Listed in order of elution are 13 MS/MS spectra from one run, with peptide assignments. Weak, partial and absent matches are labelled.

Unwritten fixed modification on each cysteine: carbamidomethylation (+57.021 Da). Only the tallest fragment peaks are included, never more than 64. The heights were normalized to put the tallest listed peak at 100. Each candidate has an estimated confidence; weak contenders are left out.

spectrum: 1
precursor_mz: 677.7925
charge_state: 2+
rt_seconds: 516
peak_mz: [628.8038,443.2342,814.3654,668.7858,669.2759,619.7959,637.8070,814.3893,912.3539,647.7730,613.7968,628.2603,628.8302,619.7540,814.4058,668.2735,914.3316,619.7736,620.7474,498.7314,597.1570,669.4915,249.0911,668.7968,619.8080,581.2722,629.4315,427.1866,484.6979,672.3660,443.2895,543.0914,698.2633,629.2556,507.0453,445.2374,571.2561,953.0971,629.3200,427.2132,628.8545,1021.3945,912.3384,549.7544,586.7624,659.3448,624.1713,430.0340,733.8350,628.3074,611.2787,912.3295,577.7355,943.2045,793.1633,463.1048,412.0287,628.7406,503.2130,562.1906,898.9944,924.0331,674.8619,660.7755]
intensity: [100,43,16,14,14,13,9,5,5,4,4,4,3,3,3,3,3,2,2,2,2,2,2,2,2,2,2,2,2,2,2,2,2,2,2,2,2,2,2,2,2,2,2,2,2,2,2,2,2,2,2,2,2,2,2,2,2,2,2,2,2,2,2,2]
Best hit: ISGEDRSS[+79.9663]PGNR (0.85)
Error: +2.2 ppm
Backbone bonds with an ion: 4 of 11
Stretches of unproven order: I1-S2, G3-E4, R6-S8, P9-R12
Fragment ions:
y7++: 427.1866
y4: 443.2342
y8++: 484.6979
y10++: 577.7355
p-H3PO4++: 628.8038
p-H2O++: 668.7858
p-NH3++: 669.2759
b8-H3PO4: 814.3654
b8: 912.3384

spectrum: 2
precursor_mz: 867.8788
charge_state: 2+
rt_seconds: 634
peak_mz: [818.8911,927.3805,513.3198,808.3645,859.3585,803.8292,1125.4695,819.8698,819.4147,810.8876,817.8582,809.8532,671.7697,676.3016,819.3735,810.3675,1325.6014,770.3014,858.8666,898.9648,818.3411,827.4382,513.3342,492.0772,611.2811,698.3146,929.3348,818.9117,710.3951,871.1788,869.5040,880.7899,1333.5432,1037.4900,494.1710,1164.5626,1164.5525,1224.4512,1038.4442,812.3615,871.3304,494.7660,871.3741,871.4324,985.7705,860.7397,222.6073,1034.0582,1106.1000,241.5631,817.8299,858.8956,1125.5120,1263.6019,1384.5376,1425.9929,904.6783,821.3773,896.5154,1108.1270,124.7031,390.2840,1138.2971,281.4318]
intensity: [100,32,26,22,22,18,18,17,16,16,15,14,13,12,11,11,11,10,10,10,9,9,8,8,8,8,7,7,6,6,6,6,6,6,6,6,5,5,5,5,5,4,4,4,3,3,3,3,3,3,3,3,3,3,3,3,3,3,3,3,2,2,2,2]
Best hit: KEESHSNDQS[+79.9663]PQIR (0.90)
Error: +3.5 ppm
Backbone bonds with an ion: 6 of 13
Stretches of unproven order: E2-H5, Q9-S10, P11-R14
Fragment ions:
y4: 513.3198
b5: 611.2811
b6: 698.3146
y6-H3PO4: 710.3951
y13++: 803.8292
y6: 808.3645
b7: 812.3615
p-H3PO4++: 818.8911
p-H2O++: 858.8666
p-NH3++: 859.3585
b8: 927.3805

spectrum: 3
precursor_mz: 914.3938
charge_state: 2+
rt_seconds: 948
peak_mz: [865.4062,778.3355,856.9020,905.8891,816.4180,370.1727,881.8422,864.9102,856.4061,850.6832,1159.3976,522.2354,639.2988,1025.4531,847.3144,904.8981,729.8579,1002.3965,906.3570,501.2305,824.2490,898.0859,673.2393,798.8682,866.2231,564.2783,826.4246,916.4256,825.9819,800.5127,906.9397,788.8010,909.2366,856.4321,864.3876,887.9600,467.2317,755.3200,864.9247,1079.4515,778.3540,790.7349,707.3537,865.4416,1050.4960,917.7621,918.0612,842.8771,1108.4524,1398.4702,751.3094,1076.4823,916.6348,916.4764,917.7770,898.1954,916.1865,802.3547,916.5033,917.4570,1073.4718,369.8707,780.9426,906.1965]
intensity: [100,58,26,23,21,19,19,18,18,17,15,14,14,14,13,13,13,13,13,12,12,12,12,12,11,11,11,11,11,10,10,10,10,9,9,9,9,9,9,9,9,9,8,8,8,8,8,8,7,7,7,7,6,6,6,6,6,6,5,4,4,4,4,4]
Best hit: GSQPPPAAESQS[+79.9663]S[+79.9663]LRR (0.35); or GSQPPPAAES[+79.9663]QS[+79.9663]SLRR (0.25); or GSQPPPAAES[+79.9663]QSS[+79.9663]LRR (0.25)
Fragment ions, taking the likeliest candidate:
b4: 370.1727
b5: 467.2317
b6: 564.2783
y13++: 778.3355
b15-H3PO4++: 778.3540
p-H3PO4++: 865.4062
p-NH3++: 905.8891
y6: 906.3570
b11: 1050.4960

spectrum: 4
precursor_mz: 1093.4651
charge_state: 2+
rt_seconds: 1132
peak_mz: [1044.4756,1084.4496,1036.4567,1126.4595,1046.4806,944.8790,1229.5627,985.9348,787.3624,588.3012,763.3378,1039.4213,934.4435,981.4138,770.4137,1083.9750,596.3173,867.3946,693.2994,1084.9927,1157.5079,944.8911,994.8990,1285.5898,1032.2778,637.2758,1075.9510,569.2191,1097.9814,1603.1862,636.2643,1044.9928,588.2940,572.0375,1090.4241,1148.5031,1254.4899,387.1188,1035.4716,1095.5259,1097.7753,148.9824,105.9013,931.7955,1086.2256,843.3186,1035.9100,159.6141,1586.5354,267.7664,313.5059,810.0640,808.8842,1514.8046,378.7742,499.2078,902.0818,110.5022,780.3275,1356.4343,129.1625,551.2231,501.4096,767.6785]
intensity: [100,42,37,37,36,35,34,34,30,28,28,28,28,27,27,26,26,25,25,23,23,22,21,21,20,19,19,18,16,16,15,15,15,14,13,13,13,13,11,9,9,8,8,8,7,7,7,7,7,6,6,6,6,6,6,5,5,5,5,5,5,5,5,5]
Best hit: LSVSSNDTQESGNSSGPS[+79.9663]PGAK (0.90)
Error: -0.7 ppm
Backbone bonds with an ion: 7 of 21
Stretches of unproven order: L1-N6, D7-Q9, E10-S11, N13-S14, P17-K22
Fragment ions:
b6: 588.3012
y6: 636.2643
y7: 693.2994
y8: 780.3275
b8-NH3: 787.3624
y10: 981.4138
p-H3PO4++: 1044.4756
p-H2O++: 1084.4496
b11: 1148.5031
y13: 1254.4899

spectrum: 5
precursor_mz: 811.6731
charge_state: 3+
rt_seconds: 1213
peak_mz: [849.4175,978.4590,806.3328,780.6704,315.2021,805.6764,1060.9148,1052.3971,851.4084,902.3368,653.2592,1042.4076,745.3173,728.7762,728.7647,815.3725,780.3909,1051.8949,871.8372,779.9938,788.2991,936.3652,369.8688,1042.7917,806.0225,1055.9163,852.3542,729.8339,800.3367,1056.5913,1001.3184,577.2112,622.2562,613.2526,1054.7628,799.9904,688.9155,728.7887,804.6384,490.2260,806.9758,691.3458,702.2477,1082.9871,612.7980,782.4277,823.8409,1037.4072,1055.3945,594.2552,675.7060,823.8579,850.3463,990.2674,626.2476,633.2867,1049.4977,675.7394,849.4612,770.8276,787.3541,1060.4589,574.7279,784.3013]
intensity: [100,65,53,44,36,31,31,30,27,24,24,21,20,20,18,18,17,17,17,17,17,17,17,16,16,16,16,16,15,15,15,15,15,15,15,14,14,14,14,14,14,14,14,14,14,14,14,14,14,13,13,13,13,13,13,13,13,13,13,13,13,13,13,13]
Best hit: RASWAS[+79.9663]ENGETDAEGTQM[+15.9949]TPAK (0.40); or RASWASENGET[+79.9663]DAEGTQM[+15.9949]TPAK (0.25); or RAS[+79.9663]WASENGETDAEGTQM[+15.9949]TPAK (0.20)
Fragment ions, taking the likeliest candidate:
y3: 315.2021
b11-H2O++: 626.2476
y12++: 633.2867
y6: 691.3458
b14-NH3++: 784.3013
p-H2O+++: 805.6764
y8: 849.4175
b16++: 871.8372
y9: 978.4590
y10: 1049.4977

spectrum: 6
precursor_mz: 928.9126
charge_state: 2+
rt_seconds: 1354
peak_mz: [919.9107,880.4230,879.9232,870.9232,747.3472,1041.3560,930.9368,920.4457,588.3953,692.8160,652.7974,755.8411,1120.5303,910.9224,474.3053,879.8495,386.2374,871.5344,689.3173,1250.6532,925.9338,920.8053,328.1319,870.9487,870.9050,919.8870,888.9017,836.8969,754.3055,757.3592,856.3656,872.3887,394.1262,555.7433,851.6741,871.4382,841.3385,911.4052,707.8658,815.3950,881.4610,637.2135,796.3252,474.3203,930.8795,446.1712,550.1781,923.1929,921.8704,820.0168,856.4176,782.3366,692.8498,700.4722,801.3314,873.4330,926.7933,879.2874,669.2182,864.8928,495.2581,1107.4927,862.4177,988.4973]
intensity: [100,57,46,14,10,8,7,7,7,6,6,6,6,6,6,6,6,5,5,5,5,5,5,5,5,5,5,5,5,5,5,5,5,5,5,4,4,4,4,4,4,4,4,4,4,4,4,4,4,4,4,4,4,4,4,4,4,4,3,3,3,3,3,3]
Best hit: ESEQES[+79.9663]EEEILAQKK (0.55)
Fragment ions:
y3-NH3: 386.2374
y4: 474.3053
y6: 700.4722
y12-H2O++: 747.3472
y14-H3PO4++: 815.3950
p-H3PO4++: 879.9232
p-H3PO4++ M+1: 880.4230
p-H2O++: 919.9107

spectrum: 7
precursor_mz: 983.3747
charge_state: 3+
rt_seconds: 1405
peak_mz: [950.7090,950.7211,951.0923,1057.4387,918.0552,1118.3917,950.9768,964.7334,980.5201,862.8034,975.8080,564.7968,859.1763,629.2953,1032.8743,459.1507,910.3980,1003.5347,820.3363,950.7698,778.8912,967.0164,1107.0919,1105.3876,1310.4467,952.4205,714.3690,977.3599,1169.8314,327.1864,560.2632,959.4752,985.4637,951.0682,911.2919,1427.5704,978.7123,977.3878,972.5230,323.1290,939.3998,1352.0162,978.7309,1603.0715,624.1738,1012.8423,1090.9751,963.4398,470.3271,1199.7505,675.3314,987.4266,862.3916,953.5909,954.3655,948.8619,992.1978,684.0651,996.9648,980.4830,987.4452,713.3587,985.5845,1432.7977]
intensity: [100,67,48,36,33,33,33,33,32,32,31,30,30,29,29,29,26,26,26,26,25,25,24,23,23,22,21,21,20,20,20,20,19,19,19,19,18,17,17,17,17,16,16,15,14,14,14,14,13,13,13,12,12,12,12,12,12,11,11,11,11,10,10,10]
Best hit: DDSTHES[+79.9663]LSQESES[+79.9663]EEDGIHVDSQK (0.10); or DDSTHES[+79.9663]LSQES[+79.9663]ESEEDGIHVDSQK (0.10); or DDS[+79.9663]THESLSQESES[+79.9663]EEDGIHVDSQK (0.10); or DDS[+79.9663]THES[+79.9663]LSQESESEEDGIHVDSQK (0.10)
Fragment ions, taking the likeliest candidate:
y6: 713.3587
y14++: 820.3363
b15++: 911.2919
y16++: 948.8619
p-H3PO4+++: 950.7090
b9-H3PO4: 954.3655
b16++: 975.8080
p-H2O+++: 977.3599
y9-H2O: 980.4830
b18-H3PO4++: 1012.8423
b19++: 1118.3917
b13-H3PO4: 1427.5704

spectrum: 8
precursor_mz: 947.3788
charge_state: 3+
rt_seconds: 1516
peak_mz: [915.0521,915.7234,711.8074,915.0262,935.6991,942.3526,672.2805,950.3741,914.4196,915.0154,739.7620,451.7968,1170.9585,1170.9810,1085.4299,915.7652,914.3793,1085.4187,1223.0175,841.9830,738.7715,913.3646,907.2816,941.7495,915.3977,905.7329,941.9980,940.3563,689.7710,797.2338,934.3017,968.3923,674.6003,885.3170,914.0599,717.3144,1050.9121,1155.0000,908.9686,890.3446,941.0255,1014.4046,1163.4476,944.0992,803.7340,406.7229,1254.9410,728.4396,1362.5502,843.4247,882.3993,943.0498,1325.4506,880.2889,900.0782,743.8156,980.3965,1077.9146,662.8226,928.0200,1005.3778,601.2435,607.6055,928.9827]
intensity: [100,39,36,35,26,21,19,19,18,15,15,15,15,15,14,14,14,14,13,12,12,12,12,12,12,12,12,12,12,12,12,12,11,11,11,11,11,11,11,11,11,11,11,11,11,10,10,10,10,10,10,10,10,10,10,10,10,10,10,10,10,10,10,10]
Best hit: none found

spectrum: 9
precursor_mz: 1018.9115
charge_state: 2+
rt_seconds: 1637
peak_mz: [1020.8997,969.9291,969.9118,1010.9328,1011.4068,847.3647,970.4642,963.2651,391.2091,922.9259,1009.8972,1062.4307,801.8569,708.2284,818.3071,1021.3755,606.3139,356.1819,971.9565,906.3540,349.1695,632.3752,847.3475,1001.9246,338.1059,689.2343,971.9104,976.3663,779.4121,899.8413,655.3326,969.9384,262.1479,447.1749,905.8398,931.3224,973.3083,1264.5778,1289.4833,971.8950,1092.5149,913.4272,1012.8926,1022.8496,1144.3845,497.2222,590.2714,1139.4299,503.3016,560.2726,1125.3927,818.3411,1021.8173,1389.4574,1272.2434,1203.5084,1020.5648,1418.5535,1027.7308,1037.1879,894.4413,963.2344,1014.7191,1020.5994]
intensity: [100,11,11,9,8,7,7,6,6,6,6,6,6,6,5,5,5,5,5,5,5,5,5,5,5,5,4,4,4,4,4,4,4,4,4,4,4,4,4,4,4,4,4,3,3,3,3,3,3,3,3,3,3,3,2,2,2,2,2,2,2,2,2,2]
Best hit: INSSGESGDES[+79.9663]DEFLQSR (0.65); or INSSGES[+79.9663]GDESDEFLQSR (0.15)
Fragment ions, taking the likeliest candidate:
y2: 262.1479
y4: 503.3016
y6: 779.4121
y14++: 818.3071
b9: 847.3475
y7: 894.4413
p-H3PO4++: 969.9118
b10: 976.3663
p-H2O++: 1009.8972
y9-H3PO4: 1092.5149
b11-H2O: 1125.3927
b13-H3PO4: 1289.4833

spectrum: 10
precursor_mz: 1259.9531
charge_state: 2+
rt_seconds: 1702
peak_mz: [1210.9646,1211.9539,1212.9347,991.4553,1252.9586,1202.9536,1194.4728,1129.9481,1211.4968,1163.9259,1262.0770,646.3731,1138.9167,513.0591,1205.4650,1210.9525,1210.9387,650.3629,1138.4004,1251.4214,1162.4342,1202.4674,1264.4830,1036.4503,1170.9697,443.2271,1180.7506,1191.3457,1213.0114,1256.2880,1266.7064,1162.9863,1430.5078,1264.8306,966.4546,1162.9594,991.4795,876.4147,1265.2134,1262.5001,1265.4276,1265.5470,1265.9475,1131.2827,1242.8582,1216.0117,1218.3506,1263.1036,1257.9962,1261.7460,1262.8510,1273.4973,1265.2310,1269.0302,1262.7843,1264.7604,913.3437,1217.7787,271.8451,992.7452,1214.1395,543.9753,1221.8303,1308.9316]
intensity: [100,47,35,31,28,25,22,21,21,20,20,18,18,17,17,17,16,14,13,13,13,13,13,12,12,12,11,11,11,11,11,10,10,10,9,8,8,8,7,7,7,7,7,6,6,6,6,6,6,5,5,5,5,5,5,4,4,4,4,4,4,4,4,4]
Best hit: NESEDNKFS[+79.9663]DDS[+79.9663]DDDFVQPR (0.50); or NES[+79.9663]EDNKFSDDS[+79.9663]DDDFVQPR (0.10)
Fragment ions, taking the likeliest candidate:
y5: 646.3731
y7: 876.4147
y8: 991.4553
y18++: 1138.4004
y19++: 1202.9536
p-H3PO4++: 1210.9646
p-NH3++: 1251.4214
y10: 1273.4973
b12-H3PO4: 1430.5078

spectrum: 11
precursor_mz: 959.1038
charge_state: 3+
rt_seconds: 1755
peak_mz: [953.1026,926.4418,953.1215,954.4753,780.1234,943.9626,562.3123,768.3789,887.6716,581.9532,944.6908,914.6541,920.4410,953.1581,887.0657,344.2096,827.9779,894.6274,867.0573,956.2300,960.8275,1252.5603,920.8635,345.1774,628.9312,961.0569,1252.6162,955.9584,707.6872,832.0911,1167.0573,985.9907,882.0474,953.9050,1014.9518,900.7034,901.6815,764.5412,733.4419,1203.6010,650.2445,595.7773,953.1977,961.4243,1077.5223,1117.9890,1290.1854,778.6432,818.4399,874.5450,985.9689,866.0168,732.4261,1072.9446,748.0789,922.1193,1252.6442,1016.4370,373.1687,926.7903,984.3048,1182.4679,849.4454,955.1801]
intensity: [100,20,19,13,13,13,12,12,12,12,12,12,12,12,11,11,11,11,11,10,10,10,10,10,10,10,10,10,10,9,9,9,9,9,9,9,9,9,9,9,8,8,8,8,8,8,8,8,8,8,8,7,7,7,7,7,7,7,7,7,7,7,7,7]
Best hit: ESGVVAVS[+79.9663]PEKSES[+79.9663]PQKEDGLSSQLK (0.35); or ESGVVAVSPEKS[+79.9663]ES[+79.9663]PQKEDGLSSQLK (0.15); or ESGVVAVS[+79.9663]PEKS[+79.9663]ESPQKEDGLSSQLK (0.10)
Fragment ions, taking the likeliest candidate:
a4: 345.1774
b4: 373.1687
y5: 562.3123
y7: 732.4261
p-H3PO4+++: 926.4418
p-H2O+++: 953.1026
b18++: 1014.9518
y23-H3PO4++: 1252.6162

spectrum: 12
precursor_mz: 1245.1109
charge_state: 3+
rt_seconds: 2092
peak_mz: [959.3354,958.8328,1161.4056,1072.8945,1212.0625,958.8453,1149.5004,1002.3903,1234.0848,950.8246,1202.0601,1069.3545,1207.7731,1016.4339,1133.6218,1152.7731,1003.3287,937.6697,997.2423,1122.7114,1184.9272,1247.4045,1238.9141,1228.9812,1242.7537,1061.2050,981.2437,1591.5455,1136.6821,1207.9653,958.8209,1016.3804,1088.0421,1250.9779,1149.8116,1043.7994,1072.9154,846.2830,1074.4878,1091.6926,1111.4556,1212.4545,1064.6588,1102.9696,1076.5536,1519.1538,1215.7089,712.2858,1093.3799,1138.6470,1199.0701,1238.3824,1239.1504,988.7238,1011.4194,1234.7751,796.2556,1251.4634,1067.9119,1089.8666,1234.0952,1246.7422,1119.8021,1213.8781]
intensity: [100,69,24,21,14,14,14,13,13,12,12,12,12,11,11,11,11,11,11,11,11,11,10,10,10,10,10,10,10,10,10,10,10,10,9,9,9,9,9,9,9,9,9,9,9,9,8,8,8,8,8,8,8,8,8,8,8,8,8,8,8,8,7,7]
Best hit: FSEMM[+15.9949]NNM[+15.9949]GGDEDVDLPEVDGADDDSQDS[+79.9663]DDEK (0.15); or FSEM[+15.9949]MNNM[+15.9949]GGDEDVDLPEVDGADDDS[+79.9663]QDSDDEK (0.15); or FSEM[+15.9949]MNNM[+15.9949]GGDEDVDLPEVDGADDDSQDS[+79.9663]DDEK (0.15); or FSEM[+15.9949]M[+15.9949]NNMGGDEDVDLPEVDGADDDSQDS[+79.9663]DDEK (0.15)
Fragment ions, taking the likeliest candidate:
y14++: 796.2556
y17++: 958.8328
y17++ M+1: 959.3354
y8: 1003.3287
y19++: 1072.8945
p-H3PO4+++: 1212.4545

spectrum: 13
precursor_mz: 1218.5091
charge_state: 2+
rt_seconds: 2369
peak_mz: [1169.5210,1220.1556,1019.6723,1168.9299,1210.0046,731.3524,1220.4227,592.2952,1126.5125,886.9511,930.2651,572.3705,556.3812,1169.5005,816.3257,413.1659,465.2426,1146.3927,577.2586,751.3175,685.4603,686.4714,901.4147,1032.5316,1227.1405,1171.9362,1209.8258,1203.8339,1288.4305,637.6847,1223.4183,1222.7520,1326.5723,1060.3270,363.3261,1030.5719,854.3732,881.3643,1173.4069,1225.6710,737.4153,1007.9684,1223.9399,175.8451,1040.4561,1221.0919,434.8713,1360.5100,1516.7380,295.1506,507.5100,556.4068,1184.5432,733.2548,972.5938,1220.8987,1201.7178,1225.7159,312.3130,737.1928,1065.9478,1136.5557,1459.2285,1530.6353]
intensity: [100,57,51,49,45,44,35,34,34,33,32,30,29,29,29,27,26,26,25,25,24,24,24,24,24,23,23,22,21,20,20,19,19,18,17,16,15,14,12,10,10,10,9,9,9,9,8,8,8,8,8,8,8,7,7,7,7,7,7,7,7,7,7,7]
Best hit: GGEFDEFVNDDT[+79.9663]DDDLPISKK (0.90)
Error: -0.7 ppm
Backbone bonds with an ion: 5 of 20
Stretches of unproven order: G1-E6, F7-V8, N9-D10, D11-D15, P17-K21
Fragment ions:
y5: 572.3705
y6: 685.4603
b8: 881.3643
y15++: 901.4147
p-H3PO4++: 1169.5210
p-NH3++: 1210.0046
y11: 1326.5723

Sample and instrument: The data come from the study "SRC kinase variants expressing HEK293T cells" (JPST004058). The sample originates from Homo sapiens. The sample: strain: HEK293T; material: cell lysate; extract: TiO2 phosphopeptide enrichment; genotype: GFP only (control). Protein cleavage by trypsin.